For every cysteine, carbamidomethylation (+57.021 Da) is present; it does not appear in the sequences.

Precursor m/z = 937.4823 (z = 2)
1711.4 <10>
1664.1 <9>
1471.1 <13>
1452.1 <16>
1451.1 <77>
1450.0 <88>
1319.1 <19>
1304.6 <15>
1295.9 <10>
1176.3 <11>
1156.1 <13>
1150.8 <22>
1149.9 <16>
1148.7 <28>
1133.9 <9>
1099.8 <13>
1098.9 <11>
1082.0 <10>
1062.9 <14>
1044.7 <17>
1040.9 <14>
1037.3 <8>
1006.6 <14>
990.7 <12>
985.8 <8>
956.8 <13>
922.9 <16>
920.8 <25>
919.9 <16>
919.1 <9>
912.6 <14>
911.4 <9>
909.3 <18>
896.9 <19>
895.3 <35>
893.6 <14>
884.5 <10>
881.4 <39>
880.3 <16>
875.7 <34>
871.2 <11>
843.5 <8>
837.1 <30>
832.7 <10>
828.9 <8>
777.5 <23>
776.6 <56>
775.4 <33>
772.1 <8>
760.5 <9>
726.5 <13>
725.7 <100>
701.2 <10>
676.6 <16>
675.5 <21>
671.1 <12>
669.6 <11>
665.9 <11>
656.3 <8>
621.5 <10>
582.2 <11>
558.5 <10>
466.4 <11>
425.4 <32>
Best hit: IPDVPGFSWVTPCISAK, likely; else IPDVPGFSWVTPCLSAK, unlikely
I/L variants: identical fragment masses.
Measured neutral mass: 1872.950 Da
What each peak is under the best match:
1711.4 <10> (unknown)
1664.1 <9> (y15+)
1471.1 <13> (unknown)
1452.1 <16> (unknown)
1451.1 <77> (y13+ isotope)
1450.0 <88> (y13+)
1319.1 <19> (unknown)
1304.6 <15> (unknown)
1295.9 <10> (y11+)
1176.3 <11> (unknown)
1156.1 <13> (unknown)
1150.8 <22> (unknown)
1149.9 <16> (y10+ isotope)
1148.7 <28> (y10+)
1133.9 <9> (unknown)
1099.8 <13> (unknown)
1098.9 <11> (unknown)
1082.0 <10> (unknown)
1062.9 <14> (unknown)
1044.7 <17> (y9-NH3+)
1040.9 <14> (unknown)
1037.3 <8> (unknown)
1006.6 <14> (unknown)
990.7 <12> (unknown)
985.8 <8> (unknown)
956.8 <13> (unknown)
922.9 <16> (unknown)
920.8 <25> (unknown)
919.9 <16> (unknown)
919.1 <9> (unknown)
912.6 <14> (unknown)
911.4 <9> (unknown)
909.3 <18> (unknown)
896.9 <19> (unknown)
895.3 <35> (unknown)
893.6 <14> (unknown)
884.5 <10> (unknown)
881.4 <39> (y16++)
880.3 <16> (unknown)
875.7 <34> (y8+)
871.2 <11> (unknown)
843.5 <8> (unknown)
837.1 <30> (unknown)
832.7 <10> (y15++)
828.9 <8> (unknown)
777.5 <23> (y7+ isotope)
776.6 <56> (y7+)
775.4 <33> (y14++)
772.1 <8> (unknown)
760.5 <9> (unknown)
726.5 <13> (unknown)
725.7 <100> (y13++)
701.2 <10> (unknown)
676.6 <16> (unknown)
675.5 <21> (y6+)
671.1 <12> (unknown)
669.6 <11> (unknown)
665.9 <11> (unknown)
656.3 <8> (unknown)
621.5 <10> (unknown)
582.2 <11> (unknown)
558.5 <10> (unknown)
466.4 <11> (unknown)
425.4 <32> (b4+)

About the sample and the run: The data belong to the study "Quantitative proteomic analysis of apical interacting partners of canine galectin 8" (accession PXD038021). The origin of the sample is Canis lupus familiaris. Recorded for this sample: treatment: GST-galectin 8 pull-down; extract: apical biotinylation and two-step affinity purification. Peptides were generated by digestion with trypsin. MS/MS on LTQ Orbitrap Elite, fragmentation by CID. Low-resolution MS/MS; allow 0.5 m/z on fragment masses.